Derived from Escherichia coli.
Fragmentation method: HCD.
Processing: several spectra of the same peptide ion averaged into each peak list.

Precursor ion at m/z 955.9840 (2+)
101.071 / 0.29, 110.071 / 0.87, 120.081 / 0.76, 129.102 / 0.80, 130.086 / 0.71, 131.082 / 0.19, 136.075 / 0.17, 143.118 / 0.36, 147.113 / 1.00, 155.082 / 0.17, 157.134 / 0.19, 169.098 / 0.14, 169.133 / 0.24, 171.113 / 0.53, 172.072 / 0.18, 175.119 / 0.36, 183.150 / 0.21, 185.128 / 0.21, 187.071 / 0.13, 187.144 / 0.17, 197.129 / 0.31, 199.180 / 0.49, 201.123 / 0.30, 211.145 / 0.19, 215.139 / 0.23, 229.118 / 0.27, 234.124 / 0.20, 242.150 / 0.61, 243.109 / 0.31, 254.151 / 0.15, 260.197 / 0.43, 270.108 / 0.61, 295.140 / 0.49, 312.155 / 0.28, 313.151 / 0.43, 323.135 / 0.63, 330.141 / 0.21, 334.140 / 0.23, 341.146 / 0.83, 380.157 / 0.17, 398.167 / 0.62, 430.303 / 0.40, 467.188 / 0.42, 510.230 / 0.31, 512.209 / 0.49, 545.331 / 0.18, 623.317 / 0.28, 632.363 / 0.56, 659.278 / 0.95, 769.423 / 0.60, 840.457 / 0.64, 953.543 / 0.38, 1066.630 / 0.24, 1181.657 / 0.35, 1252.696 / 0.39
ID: E[-18.0106]ASAGNFADLLAHSDGLIK (almost certain)
Mods: cyclisation to pyroglutamate on E1
Elemental formula: C84H131N23O28
Monoisotopic mass: 1909.9534 Da
Share of listed intensity explained: 74%
Bond coverage: 15 of 18
Source protein: Glutaredoxin 2 (grxB, P0AC59)
Species: Escherichia coli
Residues the ladder does not order: E1-S3, G16-L17
Marked peaks: 110.071 is H immonium, 120.081 is F immonium, 129.102 is y1-H2O, 130.086 is y1-NH3, 143.118 is internal GL-CO, 147.113 is y1, 155.082 is a2, 157.134 is internal LA-CO, 171.113 is internal GL, 172.072 is internal GN, 185.128 is internal LA, 187.071 is internal AD, 201.123 is internal DL-CO, 229.118 is internal DL, 243.109 is internal AGN, 260.197 is y2, 270.108 is b3, 313.151 is a4, 323.135 is b4-H2O, 330.141 is internal SAGN, 334.140 is internal FAD, 341.146 is b4, 380.157 is b5-H2O, 398.167 is b5, 430.303 is y4, 512.209 is b6, 545.331 is y5, 632.363 is y6, 659.278 is b7, 769.423 is y7, 840.457 is y8, 953.543 is y9, 1066.630 is y10, 1181.657 is y11, 1252.696 is y12